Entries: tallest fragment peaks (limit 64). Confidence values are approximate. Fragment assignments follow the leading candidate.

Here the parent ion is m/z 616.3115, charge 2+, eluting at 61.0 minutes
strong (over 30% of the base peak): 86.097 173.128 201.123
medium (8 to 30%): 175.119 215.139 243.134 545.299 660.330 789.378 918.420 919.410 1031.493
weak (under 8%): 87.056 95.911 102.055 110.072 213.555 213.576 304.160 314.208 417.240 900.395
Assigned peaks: 86.097 L/I immonium, 102.055 E immonium, 173.128 a2, 175.119 y1, 201.123 b2, 215.139 internal LE-CO, 243.134 internal LE, 304.160 y2, 314.208 b3, 417.240 y3, 545.299 y4, 660.330 y5, 789.378 y6, 900.395 y7-H2O, 918.420 y7, 1031.493 y8
Sequence: SLLEEDQLER
Conf.: almost certain
Modifications: none; Elemental formula: C51H86N14O21; Cleavages seen: 8 of 9; Order not shown by the fragments: S1-L2

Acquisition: Species: Microbacterium sp. LEw-1055. Recorded for this sample: strain: Viu22. enzyme=trypsin. MS used: Q Exactive HF.